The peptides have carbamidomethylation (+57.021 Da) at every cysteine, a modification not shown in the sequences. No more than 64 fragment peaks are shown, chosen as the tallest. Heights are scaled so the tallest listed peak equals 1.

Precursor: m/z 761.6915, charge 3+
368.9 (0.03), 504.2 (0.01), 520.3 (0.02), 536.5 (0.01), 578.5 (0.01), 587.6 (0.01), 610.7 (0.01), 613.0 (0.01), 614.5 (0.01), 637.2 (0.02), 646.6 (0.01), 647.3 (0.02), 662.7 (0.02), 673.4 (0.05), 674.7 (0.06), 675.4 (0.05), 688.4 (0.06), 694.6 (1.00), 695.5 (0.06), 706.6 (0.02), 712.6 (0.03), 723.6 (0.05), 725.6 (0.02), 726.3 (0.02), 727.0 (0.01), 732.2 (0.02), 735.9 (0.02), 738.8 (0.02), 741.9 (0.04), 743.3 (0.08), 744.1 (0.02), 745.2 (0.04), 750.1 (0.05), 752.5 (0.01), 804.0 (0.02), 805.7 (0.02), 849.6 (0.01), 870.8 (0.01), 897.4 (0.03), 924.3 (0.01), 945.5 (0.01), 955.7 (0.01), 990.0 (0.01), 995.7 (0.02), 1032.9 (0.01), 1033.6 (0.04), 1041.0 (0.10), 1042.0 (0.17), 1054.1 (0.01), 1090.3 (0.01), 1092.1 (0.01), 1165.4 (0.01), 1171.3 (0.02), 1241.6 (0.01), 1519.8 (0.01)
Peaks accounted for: y13^2+ 675.4, y19^3+ 694.6, y19^2+ 1041.0
Sequence: AMPNM[+15.9949]LM[+15.9949]LRPADGNETAGAYK, probability 60%; or AM[+15.9949]PNMLM[+15.9949]LRPADGNETAGAYK, probability 15%; or AM[+15.9949]PNM[+15.9949]LMLRPADGNETAGAYK, probability 15%
The fragments leave the site open.
Protein match: transketolase (KP509_07G039000, A0A8T2UDM8)
Protein positions: 566-586
Species: Ceratopteris richardii

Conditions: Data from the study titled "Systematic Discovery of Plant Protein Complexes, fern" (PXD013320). The sample comes from Ceratopteris richardii. Sample conditions: run type: fraction series; material: frond extract; extract: native extract, size exclusion chromatography. The digest was prepared with trypsin. What were the spectra measured on? Orbitrap Fusion. The fragment scans are low resolution (about ±0.5 m/z).